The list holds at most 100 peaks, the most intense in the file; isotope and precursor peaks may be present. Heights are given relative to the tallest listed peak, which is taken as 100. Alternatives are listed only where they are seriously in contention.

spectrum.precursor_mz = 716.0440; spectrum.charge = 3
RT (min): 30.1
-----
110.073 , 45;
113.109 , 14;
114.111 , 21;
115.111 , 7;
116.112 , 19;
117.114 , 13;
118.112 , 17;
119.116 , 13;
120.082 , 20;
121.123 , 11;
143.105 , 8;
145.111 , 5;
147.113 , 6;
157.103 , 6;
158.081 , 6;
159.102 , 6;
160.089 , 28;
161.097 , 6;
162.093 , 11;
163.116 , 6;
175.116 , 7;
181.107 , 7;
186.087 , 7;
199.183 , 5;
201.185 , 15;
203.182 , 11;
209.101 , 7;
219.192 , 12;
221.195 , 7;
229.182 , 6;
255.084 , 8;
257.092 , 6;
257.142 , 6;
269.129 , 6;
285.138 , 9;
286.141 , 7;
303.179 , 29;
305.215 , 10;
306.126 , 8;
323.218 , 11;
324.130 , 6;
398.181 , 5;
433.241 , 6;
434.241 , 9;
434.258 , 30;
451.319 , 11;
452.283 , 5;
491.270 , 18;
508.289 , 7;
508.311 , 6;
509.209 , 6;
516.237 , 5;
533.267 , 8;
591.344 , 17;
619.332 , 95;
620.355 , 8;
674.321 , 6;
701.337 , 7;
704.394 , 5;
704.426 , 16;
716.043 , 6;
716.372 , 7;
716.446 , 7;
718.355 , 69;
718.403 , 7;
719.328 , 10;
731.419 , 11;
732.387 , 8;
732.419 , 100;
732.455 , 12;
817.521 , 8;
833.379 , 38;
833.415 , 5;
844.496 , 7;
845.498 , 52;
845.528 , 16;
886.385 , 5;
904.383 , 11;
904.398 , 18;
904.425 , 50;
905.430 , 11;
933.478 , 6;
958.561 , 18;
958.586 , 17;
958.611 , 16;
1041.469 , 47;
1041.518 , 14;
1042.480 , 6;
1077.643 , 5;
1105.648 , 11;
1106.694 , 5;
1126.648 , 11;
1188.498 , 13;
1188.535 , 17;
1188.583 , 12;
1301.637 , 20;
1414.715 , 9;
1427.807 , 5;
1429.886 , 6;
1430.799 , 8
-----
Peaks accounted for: immonium H at 110.073, reporter at 113.109, reporter at 114.111, reporter at 115.111, reporter at 116.112, reporter at 117.114, reporter at 118.112, reporter at 119.116, reporter at 121.123, y1 at 175.116, internal GQ at 186.087, y2 at 303.179, tag ion at 305.215, internal HAD at 324.130, b1 at 434.258, b2 at 491.270, y4-NH3 at 516.237, y4 at 533.267, a3 at 591.344, b3 at 619.332, a4 at 704.426, precursor^3+ at 716.043, precursor^3+ 13C at 716.372, y6 at 718.355, b4 at 732.419, y7 at 833.379, b5 at 845.498, y8-H2O at 886.385, y8 at 904.425, y8 13C at 905.430, b6 at 958.586, y9 at 1041.469, y9 13C at 1042.480, b7 at 1105.648, y10 at 1188.535, y11 at 1301.637, y12 at 1414.715
Peptide candidates:
#1 (itraq8)-EGQLILFHADGQTEQR (0.99)
Intensity explained: 61%
Protein: N-acetylglucosamine-1-phosphodiester alpha-N-acetylglucosaminidase (Nagpa, Q8BJ48)
Protein positions: 249-264
Organism: Mus musculus
Neutral mass: 2145.110 Da
Order taken from the database: G11-Q12, T13-E14

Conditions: The sample is from Mus musculus. Proteolysis: trypsin. The spectra were recorded on TripleTOF 5600.